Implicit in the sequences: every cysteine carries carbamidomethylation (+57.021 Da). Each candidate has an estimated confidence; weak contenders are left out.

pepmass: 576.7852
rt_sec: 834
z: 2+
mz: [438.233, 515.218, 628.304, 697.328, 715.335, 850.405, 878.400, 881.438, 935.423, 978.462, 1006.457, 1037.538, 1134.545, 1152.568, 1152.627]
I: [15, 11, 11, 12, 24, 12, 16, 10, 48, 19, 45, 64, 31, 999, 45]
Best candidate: DRNELSYGAK, probability 0.99
Calculated monoisotopic mass: 1151.5571 Da | Explained intensity: 94% | Bond coverage: 8 of 9
Peak identities: 438.233 y4, 515.218 b4, 628.304 b5, 697.328 b6-H2O, 715.335 b6, 850.405 a7, 878.400 b7, 881.438 y8, 935.423 b8, 978.462 a9, 1006.457 b9, 1037.538 y9, 1152.568 parent

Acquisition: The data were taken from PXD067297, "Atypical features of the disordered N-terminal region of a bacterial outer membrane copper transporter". Material from Caulobacter vibrioides NA1000 was analysed. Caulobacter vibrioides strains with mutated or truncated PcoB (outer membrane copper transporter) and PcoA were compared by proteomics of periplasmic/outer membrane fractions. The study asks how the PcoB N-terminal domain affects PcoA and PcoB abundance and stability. Recorded for this sample: strain: NA1000; medium: PYE. The peptides come from proteins digested with trypsin. Run on timsTOF Pro.